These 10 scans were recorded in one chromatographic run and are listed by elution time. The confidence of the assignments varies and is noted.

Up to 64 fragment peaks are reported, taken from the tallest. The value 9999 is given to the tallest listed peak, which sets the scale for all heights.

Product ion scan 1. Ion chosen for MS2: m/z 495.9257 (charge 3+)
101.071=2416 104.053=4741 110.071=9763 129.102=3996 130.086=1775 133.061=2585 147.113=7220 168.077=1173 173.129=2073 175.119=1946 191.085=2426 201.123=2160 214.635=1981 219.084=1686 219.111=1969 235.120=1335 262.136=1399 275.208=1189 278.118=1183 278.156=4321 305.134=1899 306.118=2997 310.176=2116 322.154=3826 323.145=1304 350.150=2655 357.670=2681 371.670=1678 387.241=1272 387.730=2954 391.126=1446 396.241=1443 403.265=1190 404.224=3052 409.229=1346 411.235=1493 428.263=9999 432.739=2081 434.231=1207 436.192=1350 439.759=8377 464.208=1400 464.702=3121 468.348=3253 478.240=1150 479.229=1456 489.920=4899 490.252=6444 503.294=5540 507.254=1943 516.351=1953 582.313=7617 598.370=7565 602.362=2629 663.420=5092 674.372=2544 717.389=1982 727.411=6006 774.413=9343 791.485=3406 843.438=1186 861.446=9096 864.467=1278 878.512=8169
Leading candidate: unassigned
Part of the spectrum fits: ISQFIQKK, 2+, precursor 496.30. Ions: y1 147.113, b2 201.123, y2 275.208, y3 403.265, y4 516.351, y5 663.420, b6 717.389, y7 878.512

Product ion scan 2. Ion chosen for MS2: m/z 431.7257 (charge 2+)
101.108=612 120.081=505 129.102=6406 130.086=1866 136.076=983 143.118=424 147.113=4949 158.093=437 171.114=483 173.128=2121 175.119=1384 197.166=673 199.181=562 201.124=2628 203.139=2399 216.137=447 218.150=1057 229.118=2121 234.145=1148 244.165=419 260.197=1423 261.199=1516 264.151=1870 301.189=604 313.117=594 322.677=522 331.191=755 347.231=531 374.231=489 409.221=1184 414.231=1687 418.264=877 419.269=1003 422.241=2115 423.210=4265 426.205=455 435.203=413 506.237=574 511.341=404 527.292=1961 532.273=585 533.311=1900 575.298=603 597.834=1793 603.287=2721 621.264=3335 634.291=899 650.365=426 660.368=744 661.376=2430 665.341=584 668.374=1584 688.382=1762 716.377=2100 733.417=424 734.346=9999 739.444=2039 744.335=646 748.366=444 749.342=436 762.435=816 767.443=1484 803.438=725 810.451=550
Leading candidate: no reliable match

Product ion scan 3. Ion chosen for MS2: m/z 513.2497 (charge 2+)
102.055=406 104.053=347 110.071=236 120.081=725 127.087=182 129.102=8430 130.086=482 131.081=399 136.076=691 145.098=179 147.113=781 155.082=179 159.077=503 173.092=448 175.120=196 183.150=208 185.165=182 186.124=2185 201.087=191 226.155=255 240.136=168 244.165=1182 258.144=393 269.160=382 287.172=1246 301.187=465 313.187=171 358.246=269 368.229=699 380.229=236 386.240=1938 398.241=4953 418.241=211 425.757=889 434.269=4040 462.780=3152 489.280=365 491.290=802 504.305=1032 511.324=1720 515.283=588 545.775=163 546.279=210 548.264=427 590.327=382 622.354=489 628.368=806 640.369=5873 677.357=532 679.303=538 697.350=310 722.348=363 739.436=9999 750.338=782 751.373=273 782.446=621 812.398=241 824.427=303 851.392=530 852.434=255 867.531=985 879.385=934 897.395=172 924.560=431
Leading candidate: RYPMMAEK
Chance of being right: 70%
Peak identities: {"102.055": "Imm-E", "104.053": "Imm-M", "129.102": "y1-H2O", "130.086": "y1-NH3", "136.076": "Imm-Y", "147.113": "y1", "258.144": "y2-H2O", "548.264": "b4", "679.303": "b5", "722.348": "a6", "750.338": "b6", "851.392": "a7", "879.385": "b7"}
Apparently also in the isolation window: TGKVELPGPK, 2+, precursor 513.30. Ions: b2 159.077, y2 244.165, b3 287.172, y3 301.187, b4 386.240, y4 398.241, y5 511.324, b5 515.283, b6 628.368, y6 640.369, y7 739.436, y8 867.531

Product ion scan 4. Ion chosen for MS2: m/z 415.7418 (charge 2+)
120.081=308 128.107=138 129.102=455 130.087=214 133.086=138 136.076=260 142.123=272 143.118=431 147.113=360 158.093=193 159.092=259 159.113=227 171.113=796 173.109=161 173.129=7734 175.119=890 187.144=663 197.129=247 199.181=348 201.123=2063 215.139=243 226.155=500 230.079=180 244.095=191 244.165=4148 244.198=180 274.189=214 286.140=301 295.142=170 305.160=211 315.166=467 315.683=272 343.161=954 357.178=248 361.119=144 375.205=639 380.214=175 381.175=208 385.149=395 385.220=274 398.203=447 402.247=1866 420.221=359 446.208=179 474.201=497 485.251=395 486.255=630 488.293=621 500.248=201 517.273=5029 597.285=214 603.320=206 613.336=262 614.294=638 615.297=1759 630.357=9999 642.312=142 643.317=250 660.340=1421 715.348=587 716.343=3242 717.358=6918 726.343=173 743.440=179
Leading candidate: SLIDQVR
Chance of being right: 95%
Chemical formula: C35H63N11O12
Intensity explained: 47%
Peak identities: {"158.093": "y1-NH3", "173.129": "a2", "175.119": "y1", "201.123": "b2", "244.095": "int(DQ)", "274.189": "y2", "315.683": "y5 2+", "357.178": "int(IDQ)", "385.220": "y3-NH3", "402.247": "y3", "500.248": "y4-NH3", "517.273": "y4", "613.336": "y5-NH3", "630.357": "y5", "743.440": "y6"}
Apparently also in the isolation window: LGGDLMPK, 2+, precursor 415.73. Ions: y1 147.113, b2 171.113, y2 244.165, b4 343.161, y3 375.205, y4 488.293, y5 603.320, y6 660.340, y7 717.358

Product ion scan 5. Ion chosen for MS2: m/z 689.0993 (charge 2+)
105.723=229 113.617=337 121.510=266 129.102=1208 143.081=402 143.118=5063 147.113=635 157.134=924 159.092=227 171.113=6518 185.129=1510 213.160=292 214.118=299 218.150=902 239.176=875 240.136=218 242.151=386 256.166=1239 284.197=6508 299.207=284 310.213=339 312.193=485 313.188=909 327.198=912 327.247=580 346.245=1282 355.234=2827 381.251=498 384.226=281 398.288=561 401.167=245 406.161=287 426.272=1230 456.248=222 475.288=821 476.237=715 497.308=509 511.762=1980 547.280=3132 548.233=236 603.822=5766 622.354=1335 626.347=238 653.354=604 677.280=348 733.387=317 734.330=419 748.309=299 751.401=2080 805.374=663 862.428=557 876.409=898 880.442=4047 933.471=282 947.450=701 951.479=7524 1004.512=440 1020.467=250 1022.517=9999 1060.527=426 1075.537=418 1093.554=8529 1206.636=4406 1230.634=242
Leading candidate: unassigned
Part of the spectrum fits: AVLAAAEEFEKAK, 2+, precursor 688.88. Ions: y1 147.113, b2 171.113, y2 218.150, b3 284.197, y3 346.245, b4 355.234, b5 426.272, y4 475.288, b6 497.308, y5 622.354, b7 626.347, y6 751.401, y7 880.442, y8 951.479, y9 1022.517, y10 1093.554, y11 1206.636, b12 1230.634

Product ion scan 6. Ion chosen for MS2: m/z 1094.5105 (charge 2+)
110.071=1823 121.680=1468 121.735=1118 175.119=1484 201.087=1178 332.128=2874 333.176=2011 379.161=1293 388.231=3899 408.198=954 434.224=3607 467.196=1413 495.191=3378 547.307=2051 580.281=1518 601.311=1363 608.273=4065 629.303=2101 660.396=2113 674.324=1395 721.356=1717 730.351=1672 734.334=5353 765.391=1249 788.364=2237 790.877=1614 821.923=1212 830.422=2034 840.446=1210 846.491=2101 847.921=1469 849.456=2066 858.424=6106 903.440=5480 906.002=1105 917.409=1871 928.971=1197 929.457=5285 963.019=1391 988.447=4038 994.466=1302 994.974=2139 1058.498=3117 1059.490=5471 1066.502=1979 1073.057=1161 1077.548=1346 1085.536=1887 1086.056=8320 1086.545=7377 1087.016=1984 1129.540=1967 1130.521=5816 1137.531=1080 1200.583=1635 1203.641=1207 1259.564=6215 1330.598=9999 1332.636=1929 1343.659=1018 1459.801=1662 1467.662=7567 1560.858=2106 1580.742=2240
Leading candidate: no peptide assigned

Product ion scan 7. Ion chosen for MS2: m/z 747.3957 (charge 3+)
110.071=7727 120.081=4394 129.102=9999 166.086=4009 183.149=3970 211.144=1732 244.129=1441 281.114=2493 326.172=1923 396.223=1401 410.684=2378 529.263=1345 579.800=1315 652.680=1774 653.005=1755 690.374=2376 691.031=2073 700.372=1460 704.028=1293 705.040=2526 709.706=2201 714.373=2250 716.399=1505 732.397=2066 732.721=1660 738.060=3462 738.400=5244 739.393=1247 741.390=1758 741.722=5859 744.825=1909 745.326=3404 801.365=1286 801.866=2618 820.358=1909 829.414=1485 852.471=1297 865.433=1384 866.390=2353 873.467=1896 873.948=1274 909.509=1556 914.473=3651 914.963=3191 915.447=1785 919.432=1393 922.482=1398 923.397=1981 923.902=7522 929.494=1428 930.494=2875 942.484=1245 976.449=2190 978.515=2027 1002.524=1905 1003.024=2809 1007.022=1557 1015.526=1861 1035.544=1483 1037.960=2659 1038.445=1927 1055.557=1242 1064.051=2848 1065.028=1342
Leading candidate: unidentified

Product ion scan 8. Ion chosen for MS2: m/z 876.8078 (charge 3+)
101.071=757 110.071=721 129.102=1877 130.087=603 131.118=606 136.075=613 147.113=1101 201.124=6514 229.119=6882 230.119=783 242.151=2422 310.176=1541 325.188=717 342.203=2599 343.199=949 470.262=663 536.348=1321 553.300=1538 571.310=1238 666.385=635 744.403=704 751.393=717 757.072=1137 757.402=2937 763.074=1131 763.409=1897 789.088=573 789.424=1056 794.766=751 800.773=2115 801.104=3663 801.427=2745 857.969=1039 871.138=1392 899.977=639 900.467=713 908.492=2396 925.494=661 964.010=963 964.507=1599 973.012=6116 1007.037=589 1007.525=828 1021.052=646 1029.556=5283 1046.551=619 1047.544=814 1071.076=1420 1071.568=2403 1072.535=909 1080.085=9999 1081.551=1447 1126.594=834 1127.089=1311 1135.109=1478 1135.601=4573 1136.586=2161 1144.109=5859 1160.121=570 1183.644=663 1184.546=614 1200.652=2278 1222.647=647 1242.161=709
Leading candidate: unidentified

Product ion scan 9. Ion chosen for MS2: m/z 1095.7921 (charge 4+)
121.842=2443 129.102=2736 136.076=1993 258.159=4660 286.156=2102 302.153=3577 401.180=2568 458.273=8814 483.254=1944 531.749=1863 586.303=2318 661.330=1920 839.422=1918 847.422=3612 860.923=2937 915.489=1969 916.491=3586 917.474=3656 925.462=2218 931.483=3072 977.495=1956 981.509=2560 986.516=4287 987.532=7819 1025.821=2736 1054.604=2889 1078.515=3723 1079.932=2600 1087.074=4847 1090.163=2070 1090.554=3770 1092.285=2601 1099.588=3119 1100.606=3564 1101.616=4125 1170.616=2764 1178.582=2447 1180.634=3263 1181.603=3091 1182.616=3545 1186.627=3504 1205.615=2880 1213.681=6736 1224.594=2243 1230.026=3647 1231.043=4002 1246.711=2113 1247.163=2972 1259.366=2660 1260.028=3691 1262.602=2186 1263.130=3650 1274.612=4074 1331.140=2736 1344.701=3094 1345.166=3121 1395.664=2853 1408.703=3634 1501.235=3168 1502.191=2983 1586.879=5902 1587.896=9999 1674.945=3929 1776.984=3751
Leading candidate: none found

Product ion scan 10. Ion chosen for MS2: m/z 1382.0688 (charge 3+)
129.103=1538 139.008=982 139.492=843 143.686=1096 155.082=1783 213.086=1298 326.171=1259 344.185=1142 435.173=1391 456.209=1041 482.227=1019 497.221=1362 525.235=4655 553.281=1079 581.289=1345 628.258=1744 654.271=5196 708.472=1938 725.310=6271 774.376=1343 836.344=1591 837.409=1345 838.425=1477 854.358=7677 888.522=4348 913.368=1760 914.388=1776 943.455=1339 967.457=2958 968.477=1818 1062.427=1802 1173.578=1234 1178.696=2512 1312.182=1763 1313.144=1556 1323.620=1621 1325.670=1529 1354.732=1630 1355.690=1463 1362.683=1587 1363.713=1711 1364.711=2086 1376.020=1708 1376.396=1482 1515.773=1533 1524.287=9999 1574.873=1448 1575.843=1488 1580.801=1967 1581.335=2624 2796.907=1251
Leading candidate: none found

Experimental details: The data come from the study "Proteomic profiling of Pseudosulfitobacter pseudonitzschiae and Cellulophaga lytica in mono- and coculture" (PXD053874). Organisms in this study: Cellulophaga lytica and Pseudosulfitobacter pseudonitzschiae. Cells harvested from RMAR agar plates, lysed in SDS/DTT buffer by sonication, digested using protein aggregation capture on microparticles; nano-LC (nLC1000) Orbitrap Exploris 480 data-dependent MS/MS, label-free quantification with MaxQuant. Conditions of this sample: material: cells from agar colonies; medium: RMAR agar (1.2% agar). Digestion of the proteins employed trypsin. Mass spectrometer Orbitrap Exploris 480, fragmentation HCD.